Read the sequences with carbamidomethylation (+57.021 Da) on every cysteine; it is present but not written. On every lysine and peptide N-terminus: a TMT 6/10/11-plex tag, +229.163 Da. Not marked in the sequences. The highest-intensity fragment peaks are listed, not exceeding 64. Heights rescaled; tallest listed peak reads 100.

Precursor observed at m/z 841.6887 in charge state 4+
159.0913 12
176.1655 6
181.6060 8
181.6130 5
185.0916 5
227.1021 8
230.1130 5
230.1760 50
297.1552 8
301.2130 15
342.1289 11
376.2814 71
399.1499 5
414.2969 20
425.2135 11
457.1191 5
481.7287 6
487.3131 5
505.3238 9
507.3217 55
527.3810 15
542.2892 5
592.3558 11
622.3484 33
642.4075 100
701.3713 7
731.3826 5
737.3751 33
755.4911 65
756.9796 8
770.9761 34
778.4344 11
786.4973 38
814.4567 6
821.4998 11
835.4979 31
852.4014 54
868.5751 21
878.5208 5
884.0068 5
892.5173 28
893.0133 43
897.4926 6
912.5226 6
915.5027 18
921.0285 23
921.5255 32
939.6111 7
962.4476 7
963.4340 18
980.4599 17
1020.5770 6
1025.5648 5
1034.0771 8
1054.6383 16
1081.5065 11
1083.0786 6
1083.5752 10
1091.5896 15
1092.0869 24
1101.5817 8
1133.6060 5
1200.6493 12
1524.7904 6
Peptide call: ALLDILADEKENGPEDTTQDDDMK
Assignment confidence: 99%
Modified residues: only the fixed ones; Elemental formula: C134[13C]12H238N31[15N]3O53S; Theoretical neutral mass: 3362.7008 Da; Explained intensity: 75%; Backbone bonds with an ion: 21 of 23; From protein: RNA polymerase sigma factor RpoS (rpoS, P13445); Position in protein: 233-256; Measured neutral mass: 3362.726 Da; Residues whose order the peaks leave open: E9-K10, P14-E15
Ions assigned:
227.1021,internal-PE
230.1130,internal-TQ
301.2130,b1
342.1289,internal-PED
376.2814,y1
414.2969,b2
481.7287,y6-H2O²⁺
487.3131,internal-EK
507.3217,y2
527.3810,b3
622.3484,y3
642.4075,b4
731.3826,internal-DEKE
737.3751,y4
755.4911,b5
770.9761,b10²⁺
835.4979,b11²⁺
852.4014,y5
868.5751,b6
884.0068,b12-NH3²⁺
892.5173,b12²⁺
893.0133,b12²⁺+i
912.5226,b13-NH3²⁺
921.0285,b13²⁺
921.5255,b13²⁺+i
939.6111,b7
962.4476,y6-H2O
963.4340,y6-NH3
980.4599,y6
1025.5648,b15-NH3²⁺
1034.0771,b15²⁺
1054.6383,b8
1081.5065,y7
1083.0786,b16-NH3²⁺
1083.5752,b16-NH3²⁺+i
1091.5896,b16²⁺
1092.0869,b16²⁺+i
1133.6060,b17-NH3²⁺

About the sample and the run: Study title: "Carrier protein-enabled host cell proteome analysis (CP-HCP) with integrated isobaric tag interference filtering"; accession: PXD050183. The sample originates from Escherichia coli. Peptides were produced with trypsin as the protease. Data were collected with HCD fragmentation on Orbitrap Fusion.